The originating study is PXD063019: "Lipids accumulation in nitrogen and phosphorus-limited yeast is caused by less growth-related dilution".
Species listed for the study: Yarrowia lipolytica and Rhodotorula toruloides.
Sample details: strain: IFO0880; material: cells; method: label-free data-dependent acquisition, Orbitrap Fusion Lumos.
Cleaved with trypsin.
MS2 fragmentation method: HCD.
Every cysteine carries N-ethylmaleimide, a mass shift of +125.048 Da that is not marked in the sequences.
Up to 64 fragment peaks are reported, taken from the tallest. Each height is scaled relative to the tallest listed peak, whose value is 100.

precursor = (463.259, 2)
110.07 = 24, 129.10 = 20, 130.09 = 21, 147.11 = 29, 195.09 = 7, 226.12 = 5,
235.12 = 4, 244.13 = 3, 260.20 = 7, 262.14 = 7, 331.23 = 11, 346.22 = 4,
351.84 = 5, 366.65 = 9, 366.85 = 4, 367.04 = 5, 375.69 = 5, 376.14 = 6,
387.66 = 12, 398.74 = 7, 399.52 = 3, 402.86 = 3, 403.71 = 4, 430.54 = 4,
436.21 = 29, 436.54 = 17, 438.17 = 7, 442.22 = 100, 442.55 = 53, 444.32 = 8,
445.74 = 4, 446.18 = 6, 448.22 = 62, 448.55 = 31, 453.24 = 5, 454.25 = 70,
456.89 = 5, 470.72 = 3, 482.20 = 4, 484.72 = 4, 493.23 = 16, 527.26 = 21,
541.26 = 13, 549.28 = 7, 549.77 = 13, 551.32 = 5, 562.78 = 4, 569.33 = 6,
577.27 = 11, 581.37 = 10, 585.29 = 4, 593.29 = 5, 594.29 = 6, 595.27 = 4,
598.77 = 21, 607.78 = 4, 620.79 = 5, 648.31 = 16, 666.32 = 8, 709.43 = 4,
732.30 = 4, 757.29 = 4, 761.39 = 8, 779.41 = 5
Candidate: ESQHIALK
Confidence: almost certain, 99%
Modifications: none; Calculated mass: 924.5029 Da; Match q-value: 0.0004; Precursor neutral mass: 924.503 Da; Termini: one end was not made by the enzyme; Order taken from the database: none
Labelled peaks: imm. H = 110.07; y1-H2O = 129.10; y1-NH3 = 130.09; y1 = 147.11; y2 = 260.20; y3 = 331.23; y7++ = 398.74; y4 = 444.32; precursor-H2O++ = 454.25; b4 = 482.20; b5-H2O = 577.27; y5 = 581.37; b6-H2O = 648.31; b6 = 666.32; y6 = 709.43; b7-H2O = 761.39; b7 = 779.41